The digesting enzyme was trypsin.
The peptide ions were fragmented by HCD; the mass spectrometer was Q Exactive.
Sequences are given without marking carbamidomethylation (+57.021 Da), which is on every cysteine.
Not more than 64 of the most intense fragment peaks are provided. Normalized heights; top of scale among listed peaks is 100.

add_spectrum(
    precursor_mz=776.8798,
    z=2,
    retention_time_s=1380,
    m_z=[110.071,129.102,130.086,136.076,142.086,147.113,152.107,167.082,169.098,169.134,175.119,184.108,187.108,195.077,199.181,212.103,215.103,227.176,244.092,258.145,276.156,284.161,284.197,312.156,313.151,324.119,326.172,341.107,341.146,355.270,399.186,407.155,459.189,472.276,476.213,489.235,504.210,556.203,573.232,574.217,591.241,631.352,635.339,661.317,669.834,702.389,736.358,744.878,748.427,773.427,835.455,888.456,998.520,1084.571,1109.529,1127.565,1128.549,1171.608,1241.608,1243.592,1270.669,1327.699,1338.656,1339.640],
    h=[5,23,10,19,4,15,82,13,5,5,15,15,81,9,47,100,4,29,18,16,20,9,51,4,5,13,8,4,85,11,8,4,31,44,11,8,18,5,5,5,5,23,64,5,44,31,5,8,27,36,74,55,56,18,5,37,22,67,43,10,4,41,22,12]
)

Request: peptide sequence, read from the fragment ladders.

Neutral mass 1551.745 Da (precursor m/z 776.8798, 2+).

y series read C-terminus first; origin at water plus a proton (19.018):
y1 147.113: +128.095 = K
y2 276.156: +129.043 = E
y ion 472.276: +196.120 = a gap that may be P + V (this step gives no order)
y ion 635.339: +163.063 = Y
y ion 748.427: +113.088 = L/I
y ion 835.455: +87.028 = S
y ion 998.520: +163.065 = Y
y ion 1127.565: +129.045 = E
y ion 1241.608: +114.043 = N
y ion 1338.656: +97.048 = P
Whole peptide (MH+) minus the last y ion: 214.10 = a gap that may be D + V (this step gives no order)

b-ion ladder, read starting at the N-terminus, from a single proton (1.007):
b2 215.103: +214.096 = a gap that may be D + V (this step gives no order)
b3 312.156: +97.053 = P

What the steps support is {214.096}PNEYSLY{196.120}EK; they leave the rest open. Leu and Ile weigh the same, so both are written L.

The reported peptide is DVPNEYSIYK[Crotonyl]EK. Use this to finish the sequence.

- DV: calculated 214.095, observed 214.096
- K[Crotonyl]: calculated 196.121, observed 196.120
The peptide's calculated mass is 1551.746 Da.

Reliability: confident, 99%
Labelled peaks: y1-H2O = 129.102 | y1-NH3 = 130.086 | imm Y = 136.076 | y1 = 147.113 | a2 = 187.108 | b2 = 215.103 | y2-H2O = 258.145 | y2 = 276.156 | a3 = 284.161 | b3 = 312.156 | int(PNE) = 341.146 | int(NEY) = 407.155 | y3 = 472.276 | int(YK[Crotonyl]E) = 489.235 | int(PNEY) = 504.210 | int(PNEYS) = 591.241 | y4 = 635.339 | y10-NH3^2+ = 661.317 | y10^2+ = 669.834 | y5 = 748.427 | y6 = 835.455 | y7 = 998.520 | y8 = 1127.565 | y9 = 1241.608 | y10 = 1338.656